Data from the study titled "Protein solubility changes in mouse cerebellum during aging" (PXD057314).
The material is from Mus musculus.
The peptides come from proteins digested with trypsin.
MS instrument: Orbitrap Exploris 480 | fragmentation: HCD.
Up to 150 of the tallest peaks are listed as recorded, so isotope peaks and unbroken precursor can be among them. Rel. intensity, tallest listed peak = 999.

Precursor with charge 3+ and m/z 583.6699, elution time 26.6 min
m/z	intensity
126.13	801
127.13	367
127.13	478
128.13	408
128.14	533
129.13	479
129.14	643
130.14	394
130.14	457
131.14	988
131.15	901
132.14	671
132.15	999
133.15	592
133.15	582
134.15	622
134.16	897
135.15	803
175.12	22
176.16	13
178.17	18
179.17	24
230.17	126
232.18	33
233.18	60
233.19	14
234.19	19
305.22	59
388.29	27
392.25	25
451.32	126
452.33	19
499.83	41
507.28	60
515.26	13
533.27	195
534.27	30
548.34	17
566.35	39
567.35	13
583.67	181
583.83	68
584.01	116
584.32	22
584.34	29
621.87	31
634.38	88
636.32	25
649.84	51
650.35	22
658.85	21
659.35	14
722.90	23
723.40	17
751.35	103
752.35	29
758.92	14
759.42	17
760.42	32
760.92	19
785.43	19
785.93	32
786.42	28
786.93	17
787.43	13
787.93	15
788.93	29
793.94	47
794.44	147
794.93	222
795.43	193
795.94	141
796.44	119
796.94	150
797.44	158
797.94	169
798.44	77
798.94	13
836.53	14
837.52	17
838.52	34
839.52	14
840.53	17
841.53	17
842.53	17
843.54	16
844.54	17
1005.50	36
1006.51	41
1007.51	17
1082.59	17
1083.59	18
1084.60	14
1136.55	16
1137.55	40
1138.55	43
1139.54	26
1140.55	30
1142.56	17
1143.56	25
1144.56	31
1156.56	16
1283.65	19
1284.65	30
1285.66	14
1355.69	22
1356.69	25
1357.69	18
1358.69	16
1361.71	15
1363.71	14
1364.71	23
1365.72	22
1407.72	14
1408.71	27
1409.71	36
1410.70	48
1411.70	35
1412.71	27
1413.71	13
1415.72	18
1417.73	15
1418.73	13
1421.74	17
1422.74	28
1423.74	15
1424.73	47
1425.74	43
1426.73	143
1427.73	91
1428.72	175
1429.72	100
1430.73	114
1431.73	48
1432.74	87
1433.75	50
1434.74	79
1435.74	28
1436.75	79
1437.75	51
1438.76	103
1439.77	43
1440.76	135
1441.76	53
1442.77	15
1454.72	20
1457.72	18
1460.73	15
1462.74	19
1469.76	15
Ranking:
* (+304.21)-SDEDK(+304.21)DK(+304.21)	probable
Calculated mass: 1747.9774 Da; Error: +6.0 ppm; Backbone bonds with an ion: 6 of 6; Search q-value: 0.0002; Measured neutral mass: 1747.988 Da; Residues the ladder does not order: none
Peak annotations:
126.13 tag reporter
127.13 tag reporter
127.13 tag reporter
128.13 tag reporter
128.14 tag reporter
129.13 tag reporter
129.14 tag reporter
130.14 tag reporter
130.14 tag reporter
131.14 tag reporter
131.15 tag reporter
132.14 tag reporter
132.15 tag reporter
133.15 tag reporter
133.15 tag reporter
134.15 tag reporter
134.16 tag reporter
135.15 tag reporter
305.22 whole tag
392.25 b1
451.32 y1
452.33 y1 13C
499.83 y3^2
507.28 b2
548.34 y2-H2O
566.35 y2
567.35 y2 13C
583.67 prec^3
584.01 prec^3 13C
584.34 prec^3 13C2
621.87 y5^2
636.32 b3
649.84 b6^2
650.35 b6^2 13C
751.35 b4
752.35 b4 13C